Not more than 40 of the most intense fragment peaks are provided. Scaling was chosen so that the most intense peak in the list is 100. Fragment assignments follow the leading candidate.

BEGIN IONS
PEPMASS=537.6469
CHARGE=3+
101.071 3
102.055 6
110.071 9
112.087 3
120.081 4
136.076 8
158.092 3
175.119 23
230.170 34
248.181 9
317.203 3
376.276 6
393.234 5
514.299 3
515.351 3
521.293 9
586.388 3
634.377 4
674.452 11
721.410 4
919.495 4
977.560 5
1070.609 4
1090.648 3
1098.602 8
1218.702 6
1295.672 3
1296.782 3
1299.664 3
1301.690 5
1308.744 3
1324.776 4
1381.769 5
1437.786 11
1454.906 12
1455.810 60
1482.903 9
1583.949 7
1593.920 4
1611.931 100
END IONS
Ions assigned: 175.119 y1, 674.452 y4, 977.560 y7, 1090.648 y8, 1218.702 y9, 393.234 b1, 521.293 b2, 634.377 b3, 721.410 b4, 158.092 y1-17, 515.351 y2-17, 586.388 y3-17, 101.071 imm. Q, 102.055 imm. E, 112.087 imm. R-17, 136.076 imm. Y, 230.170 cleaved tag
Peptide matches:
* [+229.1629]-YQLSSEAAK[+229.1629]R | 99%
Modified residues: a TMT 6/10/11-plex tag on the N-terminus and a TMT 6/10/11-plex tag on K9; Molecular formula: C65[13C]8H121N17[15N]2O21; Precursor mass error: -0.3 ppm; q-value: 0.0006; Species: Homo sapiens; Neutral mass: 1609.919 Da; Stretches of unproven order: S5-E6, A7-K9

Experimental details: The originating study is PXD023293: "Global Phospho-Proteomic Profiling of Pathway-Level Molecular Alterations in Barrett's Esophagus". Material from Homo sapiens was analysed. The digest was prepared with trypsin. MS instrument: Q Exactive HF-X. Note that fragments of known charge are reported as if singly charged.